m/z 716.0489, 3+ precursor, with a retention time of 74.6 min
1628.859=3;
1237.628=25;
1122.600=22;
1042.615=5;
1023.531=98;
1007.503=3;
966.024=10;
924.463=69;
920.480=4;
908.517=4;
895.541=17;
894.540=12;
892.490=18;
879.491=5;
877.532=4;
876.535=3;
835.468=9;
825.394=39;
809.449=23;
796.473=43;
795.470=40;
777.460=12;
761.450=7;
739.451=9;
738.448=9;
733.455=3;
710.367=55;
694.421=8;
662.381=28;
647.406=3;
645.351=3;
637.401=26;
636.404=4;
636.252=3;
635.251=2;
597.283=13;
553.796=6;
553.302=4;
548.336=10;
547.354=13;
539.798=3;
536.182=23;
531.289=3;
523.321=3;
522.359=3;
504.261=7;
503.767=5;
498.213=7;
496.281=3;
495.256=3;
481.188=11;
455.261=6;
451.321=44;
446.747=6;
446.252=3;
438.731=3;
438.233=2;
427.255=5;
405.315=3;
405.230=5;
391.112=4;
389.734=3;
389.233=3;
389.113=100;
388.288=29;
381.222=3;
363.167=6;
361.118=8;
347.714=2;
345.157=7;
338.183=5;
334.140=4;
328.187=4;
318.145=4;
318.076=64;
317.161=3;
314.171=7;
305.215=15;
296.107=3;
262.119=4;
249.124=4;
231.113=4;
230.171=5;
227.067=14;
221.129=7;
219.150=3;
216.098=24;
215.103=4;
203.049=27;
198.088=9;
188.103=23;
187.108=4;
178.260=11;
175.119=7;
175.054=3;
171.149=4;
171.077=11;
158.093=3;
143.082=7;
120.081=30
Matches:
1. NTFNK(+304.21)DVVVDLVC(+57.02)YR: 0.99
Chemical formula: C89[13C]7H153N23[15N]2O28S; Precursor mass error: +1.7 ppm; Bonds covered: 13 of 14; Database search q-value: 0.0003; From protein: 2-oxoglutarate dehydrogenase-like, mitochondrial (Ogdhl, E9Q7L0); Protein positions: 501-515; Measured neutral mass: 2145.125 Da
Identified fragments:
175.119: y1
338.183: y2
498.213: y3
597.283: y4
710.367: y5
825.394: y6
924.463: y7
1023.531: y8
1122.600: y9
1237.628: y10
835.468: y11^2+
892.490: y12^2+
966.024: y13^2+
216.098: b2
363.167: b3
455.261: b5^2+
158.093: y1-17
481.188: y3-17
198.088: b2-18
345.157: b3-18
446.252: b5-18^2+
446.747: b5-17^2+
503.767: b6-18^2+
504.261: b6-17^2+
553.302: b7-18^2+
553.796: b7-17^2+
188.103: a2
187.108: int. DV-28
215.103: int. DV
221.129: int. TF-28
231.113: int. TF-18
249.124: int. TF
262.119: int. FN
314.171: int. DVV
328.187: int. VDL
427.255: int. VVDL
547.354: int. NK(+304.21)
548.336: int. K(+304.21)D
647.406: int. K(+304.21)DV
662.381: int. NK(+304.21)D
694.421: int. FNK(+304.21)
761.450: int. NK(+304.21)DV
795.470: int. TFNK(+304.21)
809.449: int. FNK(+304.21)D
120.081: imm(F)
305.215: whole tag

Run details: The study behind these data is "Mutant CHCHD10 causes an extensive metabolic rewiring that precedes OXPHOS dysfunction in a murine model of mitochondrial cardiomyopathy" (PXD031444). The sample is from Mus musculus. Cleaved with trypsin. Instrument and fragmentation method: Orbitrap Fusion Lumos, HCD.